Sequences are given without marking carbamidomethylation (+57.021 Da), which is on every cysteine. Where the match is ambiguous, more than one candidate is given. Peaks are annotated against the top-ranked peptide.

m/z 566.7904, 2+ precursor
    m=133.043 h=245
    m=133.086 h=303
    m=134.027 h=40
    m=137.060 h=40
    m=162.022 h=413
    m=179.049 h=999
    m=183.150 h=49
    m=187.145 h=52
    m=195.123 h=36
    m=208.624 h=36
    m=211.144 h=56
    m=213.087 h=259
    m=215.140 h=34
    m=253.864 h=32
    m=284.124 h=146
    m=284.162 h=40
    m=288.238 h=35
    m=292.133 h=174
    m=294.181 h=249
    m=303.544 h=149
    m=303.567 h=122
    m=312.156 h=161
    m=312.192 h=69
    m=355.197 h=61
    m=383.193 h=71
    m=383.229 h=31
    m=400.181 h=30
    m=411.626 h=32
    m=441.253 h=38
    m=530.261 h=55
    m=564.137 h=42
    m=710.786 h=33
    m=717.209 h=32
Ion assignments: 133.043 (immonium C(cam)) | 179.049 (y1) | 284.124 (b3) | 292.133 (y2) | 294.181 (int(PLT-H2O)) | 312.156 (int(PDV)) | 312.192 (int(PLT)) | 355.197 (a4) | 383.193 (b4) | 530.261 (b5)
Proposed sequence: APDVFPLTIC
Probability correct: 99%
Molecular formula: C52H81N11O15S | Monoisotopic mass: 1131.5634 Da | Precursor error: +2.5 ppm | Intensity explained: 54% | Protein match: Immunoglobulin heavy constant mu (IGHM, H9GZQ9) | Neutral mass: 1131.566 Da | Order not fixed by the main ion series: A1-D3, P6-T8

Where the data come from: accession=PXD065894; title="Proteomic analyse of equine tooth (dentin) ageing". The sample analysed here came from Equus caballus. Sample conditions: material: dentin. The proteins had been digested by trypsin. Data acquired on Q Exactive HF.